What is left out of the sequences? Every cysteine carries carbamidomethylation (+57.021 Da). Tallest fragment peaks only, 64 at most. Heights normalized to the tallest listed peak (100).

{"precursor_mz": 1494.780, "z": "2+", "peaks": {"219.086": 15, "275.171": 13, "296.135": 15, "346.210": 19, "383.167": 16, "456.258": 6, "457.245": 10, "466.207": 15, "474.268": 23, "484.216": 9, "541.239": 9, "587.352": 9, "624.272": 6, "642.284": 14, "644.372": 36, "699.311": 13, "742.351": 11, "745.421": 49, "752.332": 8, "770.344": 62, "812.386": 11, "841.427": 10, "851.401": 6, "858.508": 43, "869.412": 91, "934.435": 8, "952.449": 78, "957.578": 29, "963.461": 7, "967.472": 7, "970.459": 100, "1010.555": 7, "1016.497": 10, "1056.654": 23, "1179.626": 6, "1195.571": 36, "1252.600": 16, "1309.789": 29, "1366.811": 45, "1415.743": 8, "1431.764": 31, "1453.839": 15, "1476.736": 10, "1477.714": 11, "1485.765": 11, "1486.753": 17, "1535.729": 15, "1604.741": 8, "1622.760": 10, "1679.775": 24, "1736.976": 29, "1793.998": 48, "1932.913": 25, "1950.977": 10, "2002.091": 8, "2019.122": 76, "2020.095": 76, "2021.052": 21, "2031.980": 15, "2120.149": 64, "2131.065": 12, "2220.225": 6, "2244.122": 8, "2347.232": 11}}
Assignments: 275.171 (y(3)), 346.210 (y(4)), 474.268 (y(5)), 587.352 (y(6)), 644.372 (y(7)), 745.421 (y(8)), 858.508 (y(9)), 957.578 (y(10)), 1056.654 (y(11)), 1309.789 (y(14)), 1366.811 (y(15)), 1453.839 (y(16)), 1736.976 (y(18)), 1793.998 (y(19)), 2019.122 (y(21)), 2120.149 (y(22)), 1415.743 (y(30) 2+), 296.135 (b(3)), 383.167 (b(4)), 484.216 (b(5)), 541.239 (b(6)), 642.284 (b(7)), 699.311 (b(8)), 770.344 (b(9)), 869.412 (b(10)), 970.459 (b(11)), 1195.571 (b(13)), 1252.600 (b(14)), 1535.729 (b(16)), 1622.760 (b(17)), 1679.775 (b(18)), 1932.913 (b(21)), 2031.980 (b(22)), 1016.497 (b(22) 2+), 2131.065 (b(23)), 2244.122 (b(24)), 457.245 (y(5)-NH3), 2002.091 (y(21)-NH3), 466.207 (b(5)-H2O), 624.272 (b(7)-H2O), 752.332 (b(9)-H2O), 851.401 (b(10)-H2O), 952.449 (b(11)-H2O), 1604.741 (b(17)-H2O), 742.351 (a(9)), 1485.765 (p-H2O 2+)
Sequences that fit: {"SAHSTGTGAVTPQGPWSGPGVVVLTGIQAAGK": "high, 99%"}
Modifications: none | Share of listed intensity explained: 82% | Protein match: Chloramphenicol phosphotransferase-like protein (SRIMR7_35090, A0ABY3ZDB9) | Location: 2-33 | Protein's organism: Streptomyces rimosus | Neutral mass: 2987.545 Da

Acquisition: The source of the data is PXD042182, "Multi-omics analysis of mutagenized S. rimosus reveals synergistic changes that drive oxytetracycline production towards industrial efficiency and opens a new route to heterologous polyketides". The sample was taken from Streptomyces rimosus subsp. rimosus. Digestion enzyme: trypsin. Data were collected on Q Exactive HF. Peaks come from MaxQuant's processed lists, in which most multiply charged fragments are given as 1+.